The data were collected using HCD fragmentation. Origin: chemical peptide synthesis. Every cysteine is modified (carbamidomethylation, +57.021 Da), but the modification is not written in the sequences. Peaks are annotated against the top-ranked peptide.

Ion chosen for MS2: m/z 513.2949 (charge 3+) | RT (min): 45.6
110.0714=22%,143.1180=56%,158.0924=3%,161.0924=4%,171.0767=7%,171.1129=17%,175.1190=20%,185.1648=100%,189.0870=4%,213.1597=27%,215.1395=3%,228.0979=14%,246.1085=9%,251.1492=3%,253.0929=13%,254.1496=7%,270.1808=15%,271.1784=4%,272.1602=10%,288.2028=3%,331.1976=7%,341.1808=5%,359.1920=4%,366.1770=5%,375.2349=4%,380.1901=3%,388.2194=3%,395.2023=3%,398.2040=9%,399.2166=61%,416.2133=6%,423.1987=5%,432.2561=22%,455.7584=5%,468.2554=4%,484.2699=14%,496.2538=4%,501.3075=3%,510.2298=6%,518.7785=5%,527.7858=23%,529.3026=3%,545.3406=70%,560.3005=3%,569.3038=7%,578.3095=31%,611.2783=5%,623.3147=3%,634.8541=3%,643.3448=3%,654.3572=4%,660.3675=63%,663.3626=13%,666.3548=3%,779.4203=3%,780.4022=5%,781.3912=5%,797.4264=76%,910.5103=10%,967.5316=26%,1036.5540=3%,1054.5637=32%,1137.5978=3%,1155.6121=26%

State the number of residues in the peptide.
The peptide has 15 residues.

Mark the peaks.
H immonium (110.0714) | internal-LG-CO (143.1180) | y1-NH3+ (158.0924) | internal-TS-CO (161.0924) | internal-TS-H2O (171.0767) | internal-LG (171.1129) | y1+ (175.1190) | a2+ (185.1648) | internal-TS (189.0870) | b2+ (213.1597) | internal-IT (215.1395) | internal-TSG-H2O (228.0979) | internal-TSG (246.1085) | internal-IH (251.1492) | internal-HD (253.0929) | internal-GIT-H2O (254.1496) | b3+ (270.1808) | y2-NH3+ (271.1784) | internal-GIT (272.1602) | y2+ (288.2028) | internal-GITS (359.1920) | internal-IHD (366.1770) | y3+ (375.2349) | internal-SGIH (395.2023) | y7++ (399.2166) | internal-GIHD (423.1987) | y4+ (432.2561) | y8++ (455.7584) | y9++ (484.2699) | y10-H2O++ (518.7785) | y10++ (527.7858) | y5+ (545.3406) | y11-H2O++ (569.3038) | y11++ (578.3095) | y12++ (634.8541) | y6-NH3+ (643.3448) | y13-H2O++ (654.3572) | y6+ (660.3675) | y13++ (663.3626) | y7-H2O+ (779.4203) | y7-NH3+ (780.4022) | y7+ (797.4264) | y8+ (910.5103) | y9+ (967.5316) | y10-H2O+ (1036.5540) | y10+ (1054.5637) | y11-H2O+ (1137.5978) | y11+ (1155.6121)

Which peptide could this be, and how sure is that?
VLGITSGIHDLGSLR
How sure: secure, 99%

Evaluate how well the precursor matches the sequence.
Taking 513.2947 as the calculated m/z, the error equals +0.3 ppm.

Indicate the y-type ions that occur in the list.
y1, y2, y3, y4, y5, y6, y7, y8, y9, y10, y11, y12 and y13.

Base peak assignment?
Ion: a2+. m/z: 185.1648. Corresponds to the first 2 residues (VL), charge 1+, minus CO.